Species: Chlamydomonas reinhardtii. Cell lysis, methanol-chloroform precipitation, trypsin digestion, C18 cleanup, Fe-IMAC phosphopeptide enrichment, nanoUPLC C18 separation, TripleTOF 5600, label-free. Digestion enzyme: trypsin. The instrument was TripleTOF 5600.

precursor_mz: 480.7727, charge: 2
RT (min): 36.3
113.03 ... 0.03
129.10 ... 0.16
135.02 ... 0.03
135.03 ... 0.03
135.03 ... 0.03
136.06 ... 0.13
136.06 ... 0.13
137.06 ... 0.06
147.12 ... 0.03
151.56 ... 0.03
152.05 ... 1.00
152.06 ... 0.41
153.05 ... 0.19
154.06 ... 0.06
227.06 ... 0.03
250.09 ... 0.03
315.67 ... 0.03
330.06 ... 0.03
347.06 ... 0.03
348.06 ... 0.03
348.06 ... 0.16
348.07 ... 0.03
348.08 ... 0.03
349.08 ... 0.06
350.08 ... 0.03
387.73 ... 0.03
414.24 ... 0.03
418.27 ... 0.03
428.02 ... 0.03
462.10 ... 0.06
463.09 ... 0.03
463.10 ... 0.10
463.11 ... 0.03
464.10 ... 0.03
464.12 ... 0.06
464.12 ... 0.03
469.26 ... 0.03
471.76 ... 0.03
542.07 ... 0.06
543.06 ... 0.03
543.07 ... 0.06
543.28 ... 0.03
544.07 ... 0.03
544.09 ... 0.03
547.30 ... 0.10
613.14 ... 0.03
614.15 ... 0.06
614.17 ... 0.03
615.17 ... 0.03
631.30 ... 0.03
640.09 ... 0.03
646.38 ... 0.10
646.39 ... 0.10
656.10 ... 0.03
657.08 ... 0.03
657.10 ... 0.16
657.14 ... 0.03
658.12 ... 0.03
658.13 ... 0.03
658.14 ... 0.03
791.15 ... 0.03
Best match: ADKVEASLK, 90%
Elemental formula: C41H73N11O15 | Backbone bonds with an ion: 4 of 8 | Protein match: Uncharacterized protein (CHLRE_05g241950v5, A8I528) | Taxon: Chlamydomonas reinhardtii
Assigned peaks:
  547.30 y5
  646.38 y6
  387.73 y7²⁺
  414.24 b4
  418.27 y4
  543.28 b5